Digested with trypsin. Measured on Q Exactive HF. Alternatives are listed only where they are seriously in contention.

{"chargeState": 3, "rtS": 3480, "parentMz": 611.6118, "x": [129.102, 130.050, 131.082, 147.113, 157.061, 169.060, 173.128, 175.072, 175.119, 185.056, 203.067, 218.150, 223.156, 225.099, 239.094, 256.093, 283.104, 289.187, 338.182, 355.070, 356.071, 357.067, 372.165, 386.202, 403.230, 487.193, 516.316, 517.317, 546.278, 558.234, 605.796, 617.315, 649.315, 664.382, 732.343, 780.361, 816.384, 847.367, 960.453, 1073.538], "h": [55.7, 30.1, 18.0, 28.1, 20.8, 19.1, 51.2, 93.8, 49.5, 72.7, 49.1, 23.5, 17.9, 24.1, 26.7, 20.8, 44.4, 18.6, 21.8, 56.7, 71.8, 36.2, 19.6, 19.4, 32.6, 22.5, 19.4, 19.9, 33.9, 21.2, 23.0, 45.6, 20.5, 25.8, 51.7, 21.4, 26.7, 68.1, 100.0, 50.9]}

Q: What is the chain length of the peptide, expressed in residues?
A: Peptide length = 16 residues.

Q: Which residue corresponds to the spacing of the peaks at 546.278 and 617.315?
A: A gap of 71.037 fits alanine (A), residue mass 71.037.

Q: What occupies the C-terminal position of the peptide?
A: Arginine [R].

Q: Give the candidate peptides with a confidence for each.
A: DSADFSHIIDDASFHR
Conf.: near certain, 99%

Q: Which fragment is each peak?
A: 960.453 (y(8)) | 175.072 (a(2)) | 185.056 (b(2)-H2O) | 847.367 (y(7)) | 732.343 (y(6)) | 1073.538 (y(9)) | 175.119 (y(1)) | 203.067 (b(2)) | 617.315 (y(5)) | 546.278 (y(4)) | 225.099 (int SH) | 605.796 (y(10)^2) | 487.193 (int DFSH) | 338.182 (int SHI) | 780.361 (y(13)^2) | 256.093 (b(3)-H2O) | 649.315 (y(11)^2) | 372.165 (int FSH)

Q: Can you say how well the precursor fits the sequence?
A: That is an error of +0.6 ppm, since the calculated m/z is 611.6115.